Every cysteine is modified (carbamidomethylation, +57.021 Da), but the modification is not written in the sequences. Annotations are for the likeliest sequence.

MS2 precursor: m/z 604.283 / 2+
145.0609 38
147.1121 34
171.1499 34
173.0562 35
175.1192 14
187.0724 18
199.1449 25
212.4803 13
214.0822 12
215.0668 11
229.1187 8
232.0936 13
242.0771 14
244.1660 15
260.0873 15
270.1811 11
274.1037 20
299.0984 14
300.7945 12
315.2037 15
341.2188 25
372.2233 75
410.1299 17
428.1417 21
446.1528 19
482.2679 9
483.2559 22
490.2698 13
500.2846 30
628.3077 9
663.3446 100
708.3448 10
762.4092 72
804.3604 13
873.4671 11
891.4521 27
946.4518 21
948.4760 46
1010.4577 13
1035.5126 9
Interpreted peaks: 147.1121 is y1 +K; 315.2037 is y3 +PA; 372.2233 is y4 +G; 500.2846 is y5 +Q; 663.3446 is y6 +Y; 762.4092 is y7 +V; 891.4521 is y8 +E; 948.4760 is y9 +G; 1035.5126 is y10 +S; 173.0562 is b2 +N(+0.98)G; 260.0873 is b3 +S; 446.1528 is b5 +GE; 483.2559 is y5-NH3; 242.0771 is b3-H2O; 299.0984 is b4-H2O; 428.1417 is b5-H2O; 145.0609 is a2; 232.0936 is a3; 187.0724 is internal-GE; 229.1187 is internal-EV; 274.1037 is internal-SGE
Best candidate: N(+0.98)GSGEVYQGPAK, probability 98%
Molecular formula: C51H78N14O20; Theoretical neutral mass: 1206.5517 Da; Backbone bonds with an ion: 9 of 11; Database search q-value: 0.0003; Protein: Peroxisomal multifunctional enzyme type 2 (Hsd17b4, P97852); Protein positions: 669-680; Taxon: Rattus norvegicus; Neutral mass: 1206.551 Da

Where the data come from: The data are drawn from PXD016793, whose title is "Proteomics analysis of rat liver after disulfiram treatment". Source organism: Rattus norvegicus. Conditions of this sample: strain: Sprague-Dawley; material: liver; treatment: none (standard diet alone); dose: 0 mg/kg body weight; medium: standard diet; time: 12 weeks. The sample was digested using trypsin. Acquisition: HCD on Q Exactive.